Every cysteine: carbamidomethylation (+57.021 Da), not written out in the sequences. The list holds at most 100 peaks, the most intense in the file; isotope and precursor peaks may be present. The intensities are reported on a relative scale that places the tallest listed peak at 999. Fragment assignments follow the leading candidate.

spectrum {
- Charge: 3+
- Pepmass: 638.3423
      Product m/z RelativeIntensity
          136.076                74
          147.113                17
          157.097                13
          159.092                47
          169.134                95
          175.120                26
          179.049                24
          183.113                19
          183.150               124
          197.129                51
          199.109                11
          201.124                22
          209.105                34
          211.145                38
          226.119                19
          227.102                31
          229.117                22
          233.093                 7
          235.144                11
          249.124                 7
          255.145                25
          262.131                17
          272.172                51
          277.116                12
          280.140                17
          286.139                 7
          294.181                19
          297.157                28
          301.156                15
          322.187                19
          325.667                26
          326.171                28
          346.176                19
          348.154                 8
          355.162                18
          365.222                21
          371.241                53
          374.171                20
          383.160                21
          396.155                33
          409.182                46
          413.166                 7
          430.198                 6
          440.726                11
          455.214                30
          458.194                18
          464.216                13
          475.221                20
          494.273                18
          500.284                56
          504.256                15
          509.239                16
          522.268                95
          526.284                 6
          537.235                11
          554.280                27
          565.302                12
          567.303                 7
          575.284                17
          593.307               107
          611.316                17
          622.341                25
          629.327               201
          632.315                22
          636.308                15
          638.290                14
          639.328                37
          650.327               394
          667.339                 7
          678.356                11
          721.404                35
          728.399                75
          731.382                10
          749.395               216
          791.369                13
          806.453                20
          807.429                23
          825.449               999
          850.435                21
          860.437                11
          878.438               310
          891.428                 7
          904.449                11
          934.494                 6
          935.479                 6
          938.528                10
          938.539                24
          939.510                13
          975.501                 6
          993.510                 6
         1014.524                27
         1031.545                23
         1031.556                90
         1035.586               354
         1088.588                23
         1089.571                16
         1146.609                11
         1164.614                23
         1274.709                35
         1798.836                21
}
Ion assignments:
y1	175.120
y2	272.172
y3	371.241
y4	500.284
y5	629.327
y6	728.399
y7	825.449
y8	938.539
y9	1035.586
b2	209.105
b3	280.140
b4	409.182
b5	522.268
b6	593.307
b6²⁺	297.157
b7	650.327
b7²⁺	325.667
b8	749.395
b9	878.438
b10	975.501
y2-NH3	255.145
y5-H2O	611.316
y10-H2O	1146.609
b3-H2O	262.131
b5-H2O	504.256
b7-H2O	632.315
b8-H2O	731.382
b9-H2O	860.437
a5	494.273
a8	721.404
internal GV	157.097
internal PV-CO	169.134
internal PL-CO	183.150
internal PV	197.129
internal EP-CO	199.109
internal VE-CO	201.124
internal PL	211.145
internal EP	227.102
internal VE	229.117
internal GVE	286.139
internal VEP	326.171
internal PVEE	455.214
internal PVEEV	554.280
Sequence: HAAELAGVEPLPVEEVPR
Est. probability: 0.99
Modified residues: none; Precursor error: -0.2 ppm; Share of listed intensity explained: 78%; Backbone bonds with an ion: 16 of 17; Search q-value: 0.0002; Protein match: lysine--tRNA ligase (SMACR_01083, A0A8S8ZWU0); Residues: 600-617; Taxon: Sordaria macrospora; Order not shown by the fragments: H1-A2

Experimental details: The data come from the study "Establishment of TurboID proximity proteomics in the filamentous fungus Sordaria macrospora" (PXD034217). organism=Sordaria macrospora. Conditions of this sample: material: mycelium; medium: Sordaria Westergaard's medium with 50 nM biotin and 40 mg/L arginine; time: 4 days growth; treatment: biotin boost 10 µM, 30 min; extract: biotin affinity purification (Strep-Tactin). Digestion of the proteins employed trypsin. Run on Q Exactive HF. Note that fragments of known charge are reported as if singly charged.